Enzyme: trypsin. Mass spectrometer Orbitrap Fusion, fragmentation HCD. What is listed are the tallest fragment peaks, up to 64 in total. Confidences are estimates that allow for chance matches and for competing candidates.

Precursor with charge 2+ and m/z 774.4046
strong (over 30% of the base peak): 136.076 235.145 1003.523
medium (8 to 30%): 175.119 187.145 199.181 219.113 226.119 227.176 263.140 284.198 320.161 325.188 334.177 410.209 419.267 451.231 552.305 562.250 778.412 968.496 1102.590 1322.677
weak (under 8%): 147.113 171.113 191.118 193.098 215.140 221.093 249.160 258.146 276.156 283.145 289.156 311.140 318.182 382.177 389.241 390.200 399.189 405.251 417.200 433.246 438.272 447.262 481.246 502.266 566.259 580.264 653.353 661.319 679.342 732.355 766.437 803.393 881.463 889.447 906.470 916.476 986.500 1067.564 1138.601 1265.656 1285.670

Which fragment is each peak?
136.076 (imm. Y); 147.113 (y1); 235.145 (a2); 258.146 (y2-H2O); 263.140 (b2); 276.156 (y2); 318.182 (internal-FAV); 382.177 (internal-YFA); 389.241 (y3); 410.209 (b3); 417.200 (internal-SDLT); 481.246 (b4); 552.305 (y4); 653.353 (y5); 766.437 (y6); 881.463 (y7); 968.496 (y8); 1067.564 (y9); 1138.601 (y10); 1285.670 (y11)

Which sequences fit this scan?
VYFAVSDLTYLEK
Confidence: almost certain, 99%
Likely co-fragmented peptide: IIGYVPQVLDFER, 2+, precursor 774.92. Ions: 175.119 (y1); 227.176 (b2); 284.198 (b3); 447.262 (b4); 451.231 (y3); 566.259 (y4); 679.342 (y5); 778.412 (y6); 906.470 (y7); 1003.523 (y8); 1102.590 (y9); 1265.656 (y10); 1322.677 (y11)